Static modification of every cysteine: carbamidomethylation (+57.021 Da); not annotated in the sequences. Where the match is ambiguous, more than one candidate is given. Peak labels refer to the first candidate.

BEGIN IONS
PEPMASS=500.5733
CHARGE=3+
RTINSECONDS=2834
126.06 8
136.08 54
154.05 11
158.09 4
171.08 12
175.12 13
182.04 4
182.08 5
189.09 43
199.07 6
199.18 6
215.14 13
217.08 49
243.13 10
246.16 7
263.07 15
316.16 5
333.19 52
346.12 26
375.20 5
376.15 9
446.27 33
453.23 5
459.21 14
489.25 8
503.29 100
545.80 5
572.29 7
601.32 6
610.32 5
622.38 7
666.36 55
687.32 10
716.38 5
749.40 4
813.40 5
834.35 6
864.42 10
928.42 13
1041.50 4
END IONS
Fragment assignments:
y5: 503.29
y6: 666.36
imm(Y): 136.08
y3: 333.19
b2: 217.08
a2: 189.09
y4: 446.27
b3: 346.12
int(DM[+15.9949]): 263.07
b4: 459.21
y1: 175.12
y8: 928.42
int(EL-28): 215.14
b6: 687.32
y8-64: 864.42
int(EL): 243.13
int(LDM[+15.9949]): 376.15
b5: 572.29
y2: 246.16
b2-18: 199.07
b7: 834.35
y3-17: 316.16
y7: 813.40
y7-64: 749.40
y1-17: 158.09
y9: 1041.50
Peptide matches: {"SEELLDM[+15.9949]YGISAR": "near certain, 99%"}
Modifications: oxidation on M7 | Chemical formula: C63H102N16O24S | Monoisotopic mass: 1498.6974 Da | Precursor mass error: +0.5 ppm | Explained intensity: 86% | Cleavages seen: 11 of 12 | Protein match: Transketolase-like protein 1 (TKTL1, P51854) | Species: Homo sapiens | Stretches of unproven order: S1-E2

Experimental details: The specimen is from Homo sapiens. The digesting enzyme was trypsin. The spectra were recorded with HCD fragmentation.